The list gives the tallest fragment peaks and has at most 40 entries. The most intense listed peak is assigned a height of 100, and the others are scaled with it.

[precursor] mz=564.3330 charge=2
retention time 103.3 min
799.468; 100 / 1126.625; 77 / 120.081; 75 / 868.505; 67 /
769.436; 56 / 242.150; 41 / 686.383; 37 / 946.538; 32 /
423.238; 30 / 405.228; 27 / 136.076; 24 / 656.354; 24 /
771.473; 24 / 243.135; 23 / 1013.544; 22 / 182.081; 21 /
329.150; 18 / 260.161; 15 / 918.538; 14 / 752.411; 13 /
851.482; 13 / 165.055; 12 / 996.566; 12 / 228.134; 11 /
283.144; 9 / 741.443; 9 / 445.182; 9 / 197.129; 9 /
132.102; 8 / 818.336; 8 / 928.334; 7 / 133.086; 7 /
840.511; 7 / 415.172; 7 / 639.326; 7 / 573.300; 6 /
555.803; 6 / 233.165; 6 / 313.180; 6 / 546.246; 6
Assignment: KINNWIVQL
Confidence: 0.99
Modifications: none | Molecular formula: C53H86N14O13 | Precursor error: +1.4 ppm | Bond coverage: 4 of 8 | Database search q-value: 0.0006
Fragment matches:
mz,ion
132.102,y1
260.161,y2
656.354,b5
769.436,b6
868.505,b7
996.566,b8
242.150,y2-H2O
243.135,y2-NH3
639.326,b5-NH3
752.411,b6-NH3
851.482,b7-NH3
741.443,a6
840.511,a7
415.172,internal-NNW

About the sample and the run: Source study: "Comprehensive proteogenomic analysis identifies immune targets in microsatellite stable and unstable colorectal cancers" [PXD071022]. The origin of the sample is Homo sapiens. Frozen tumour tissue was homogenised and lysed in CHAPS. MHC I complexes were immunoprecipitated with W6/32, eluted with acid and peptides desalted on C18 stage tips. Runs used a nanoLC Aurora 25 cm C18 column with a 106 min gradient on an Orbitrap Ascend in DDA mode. A protease was not used on the sample before the peptides were measured. Instrument: Orbitrap Ascend.